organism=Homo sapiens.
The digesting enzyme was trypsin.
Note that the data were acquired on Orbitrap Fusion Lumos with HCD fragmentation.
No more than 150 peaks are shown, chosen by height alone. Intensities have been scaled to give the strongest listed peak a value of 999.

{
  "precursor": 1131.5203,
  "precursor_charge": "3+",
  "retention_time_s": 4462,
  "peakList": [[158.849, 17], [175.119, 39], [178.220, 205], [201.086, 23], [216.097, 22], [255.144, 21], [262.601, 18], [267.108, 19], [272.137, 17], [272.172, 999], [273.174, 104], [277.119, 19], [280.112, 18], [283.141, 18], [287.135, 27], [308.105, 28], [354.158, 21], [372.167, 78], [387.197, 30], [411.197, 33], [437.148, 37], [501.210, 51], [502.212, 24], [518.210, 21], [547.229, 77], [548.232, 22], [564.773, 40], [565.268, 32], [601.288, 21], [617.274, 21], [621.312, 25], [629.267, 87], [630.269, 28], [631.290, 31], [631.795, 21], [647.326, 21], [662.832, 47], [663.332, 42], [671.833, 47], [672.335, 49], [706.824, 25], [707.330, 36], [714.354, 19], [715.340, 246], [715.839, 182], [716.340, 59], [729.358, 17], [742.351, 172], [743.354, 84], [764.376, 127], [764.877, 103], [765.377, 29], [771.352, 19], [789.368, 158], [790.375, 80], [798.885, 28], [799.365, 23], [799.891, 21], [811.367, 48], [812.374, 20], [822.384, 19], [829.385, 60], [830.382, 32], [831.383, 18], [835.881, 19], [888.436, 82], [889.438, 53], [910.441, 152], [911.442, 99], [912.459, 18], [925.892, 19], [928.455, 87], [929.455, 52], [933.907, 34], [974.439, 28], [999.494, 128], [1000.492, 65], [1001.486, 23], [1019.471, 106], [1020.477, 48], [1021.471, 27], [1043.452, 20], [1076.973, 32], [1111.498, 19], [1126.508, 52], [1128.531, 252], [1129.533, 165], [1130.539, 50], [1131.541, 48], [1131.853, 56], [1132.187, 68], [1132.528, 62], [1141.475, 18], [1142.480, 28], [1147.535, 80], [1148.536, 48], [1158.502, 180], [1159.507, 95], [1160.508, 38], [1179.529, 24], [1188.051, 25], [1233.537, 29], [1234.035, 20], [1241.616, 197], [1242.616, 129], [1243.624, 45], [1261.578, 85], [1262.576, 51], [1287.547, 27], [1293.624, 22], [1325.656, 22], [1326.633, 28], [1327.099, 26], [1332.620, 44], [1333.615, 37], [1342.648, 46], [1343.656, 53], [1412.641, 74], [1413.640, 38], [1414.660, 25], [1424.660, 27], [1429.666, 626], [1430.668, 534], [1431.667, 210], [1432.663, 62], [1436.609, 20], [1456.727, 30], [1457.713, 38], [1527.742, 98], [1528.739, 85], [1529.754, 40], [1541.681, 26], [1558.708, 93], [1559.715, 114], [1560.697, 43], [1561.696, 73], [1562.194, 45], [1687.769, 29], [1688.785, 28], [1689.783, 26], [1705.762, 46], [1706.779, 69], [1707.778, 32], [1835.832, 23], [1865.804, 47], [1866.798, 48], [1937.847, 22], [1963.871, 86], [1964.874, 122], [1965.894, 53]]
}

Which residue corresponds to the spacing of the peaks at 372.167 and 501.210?
Observed 129.043, residue mass 129.043, matched to glutamate (E).

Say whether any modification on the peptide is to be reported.
Yes. Mods: carbamidomethylation on C15, a diglycine remnant of ubiquitin on K24 and carbamidomethylation on C25.

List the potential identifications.
AYHEQLSVAEITNAC[Carbamidomethyl]FEPANQMVK[GG]C[Carbamidomethyl]DPR
Est. probability: 99%
Other candidates: none close

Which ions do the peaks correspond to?
272.172 y(2), 1429.666 y(11), 1430.668 y(11) M+1, 1128.531 b(10), 715.340 y(11)++, 1431.667 y(11) M+2, 1241.616 b(11), 715.839 y(11)++ M+1, 742.351 b(6), 1129.533 b(10) M+1, 789.368 y(5), 910.441 b(8)-H2O, 1242.616 b(11) M+1, 999.494 b(9), 764.376 b(14)++, 1964.874 b(17) M+1, 1559.715 y(12) M+1, 1019.471 y(7), 273.174 y(2) M+1, 764.877 b(14)++ M+1, 911.442 b(8)-H2O M+1, 1527.742 b(14), 1558.708 y(12), 629.267 b(5), 928.455 b(8), 1963.871 b(17), 1528.739 b(14) M+1, 1261.578 y(9), 743.354 b(6) M+1, 888.436 y(6), 790.375 y(5) M+1, 1147.535 y(8), 372.167 b(3), 547.229 y(4), 1412.641 y(11)-NH3, 1706.779 y(13) M+1, 1000.492 b(9) M+1, 1432.663 y(11) M+3, 829.385 b(7), 716.340 y(11)++ M+2, 1965.894 b(17) M+2, 889.438 y(6) M+1, 1343.656 b(12) M+1, 929.455 b(8) M+1, 501.210 b(4), 1262.576 y(9) M+1, 1130.539 b(10) M+2, 672.335 b(12)++ M+1, 1866.798 y(14) M+1, 811.367 b(7)-H2O, 1148.536 y(8) M+1, 1020.477 y(7) M+1, 1131.541 b(10) M+3, 1865.804 y(14), 662.832 b(12)-H2O++, 671.833 b(12)++, 1705.762 y(13), 1342.648 b(12), 1243.624 b(11) M+2, 1332.620 y(10), 663.332 b(12)-H2O++ M+1, 1529.754 b(14) M+2, 564.773 b(10)++, 175.119 y(1), 1413.640 y(11)-NH3 M+1, 1333.615 y(10) M+1, 437.148 int C[Carbamidomethyl]FE, 707.330 y(11)-NH3++ M+1, 411.197 int PANQ, 565.268 y(8)-H2O++, 830.382 b(7) M+1, 1707.778 y(13) M+2, 631.290 y(9)++, 387.197 y(3), 1687.769 b(15), 765.377 b(14)++ M+2, 1688.785 b(15) M+1, 630.269 b(5) M+1, 308.105 int C[Carbamidomethyl]F, 287.135 int TNA, 1541.681 y(12)-NH3, 1689.783 b(15) M+2, 706.824 y(11)-NH3++, 621.312 b(11)++, 502.212 b(4) M+1, 201.086 int AE, 216.097 int TN, 548.232 y(4) M+1, 631.795 y(9)++ M+1, 354.158 b(3)-H2O, 255.144 y(2)-NH3, 617.274 int VK[GG]C[Carbamidomethyl]D, 812.374 b(7)-H2O M+1, 771.352 y(5)-H2O, 1111.498 b(10)-NH3, 714.354 a(6), 267.108 int HE, 835.881 b(15)-NH3++, 277.119 int FE, 280.112 int C[Carbamidomethyl]F-CO, 831.383 b(7) M+2, 283.141 int PAN

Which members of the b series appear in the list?
b3, b4, b5, b6, b7, b8, b9, b10, b11, b12, b14, b15 and b17.